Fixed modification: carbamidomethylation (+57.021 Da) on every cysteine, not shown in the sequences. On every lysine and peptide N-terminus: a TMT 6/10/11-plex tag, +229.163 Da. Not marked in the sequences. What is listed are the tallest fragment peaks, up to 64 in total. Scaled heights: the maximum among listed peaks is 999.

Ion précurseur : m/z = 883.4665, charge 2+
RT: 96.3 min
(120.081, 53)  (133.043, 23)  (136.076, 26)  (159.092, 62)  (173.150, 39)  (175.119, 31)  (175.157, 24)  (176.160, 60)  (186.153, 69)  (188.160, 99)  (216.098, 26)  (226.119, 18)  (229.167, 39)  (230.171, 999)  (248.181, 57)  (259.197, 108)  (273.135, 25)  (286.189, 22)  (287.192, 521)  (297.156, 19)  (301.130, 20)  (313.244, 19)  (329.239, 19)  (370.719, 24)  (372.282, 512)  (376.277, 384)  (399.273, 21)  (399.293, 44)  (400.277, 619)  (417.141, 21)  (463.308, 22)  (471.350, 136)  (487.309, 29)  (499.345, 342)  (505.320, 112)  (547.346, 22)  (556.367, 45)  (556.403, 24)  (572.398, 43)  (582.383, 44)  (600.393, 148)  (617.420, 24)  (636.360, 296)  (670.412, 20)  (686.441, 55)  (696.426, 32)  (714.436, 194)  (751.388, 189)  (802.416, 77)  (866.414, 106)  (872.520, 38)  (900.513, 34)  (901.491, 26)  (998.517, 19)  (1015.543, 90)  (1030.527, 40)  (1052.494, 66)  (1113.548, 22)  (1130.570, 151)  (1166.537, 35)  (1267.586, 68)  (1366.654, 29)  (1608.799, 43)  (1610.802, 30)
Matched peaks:
376.277,y1
505.320,y2
636.360,y3
751.388,y4
866.414,y5
1052.494,y6
1166.537,y7
1267.586,y8
1366.654,y9
287.192,b1
400.277,b2
499.345,b3
600.393,b4
714.436,b5
900.513,b6
1015.543,b7
1130.570,b8
487.309,y2-H2O
582.383,b4-H2O
696.426,b5-H2O
998.517,b7-NH3
1113.548,b8-NH3
259.197,a1
372.282,a2
471.350,a3
572.398,a4
686.441,a5
872.520,a6
216.098,internal-TN
273.135,internal-NW-CO
301.130,internal-NW
417.141,internal-WDD
159.092,Imm-W
230.171,tag ion
Ranking:
  GIVTNWDDMEK [very high, 99%]
Theoretical neutral mass: 1764.9122 Da
Cleavages seen: 10 of 10
Precursor neutral mass: 1764.918 Da

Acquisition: The biological source of the sample is Mus musculus. Conditions of this sample: material: spinal cord, Triton X-100 insoluble fraction; extract: 0.5% Triton X-100 insoluble fraction. Enzyme used for proteolysis: trypsin. MS/MS acquired on Orbitrap Fusion Lumos.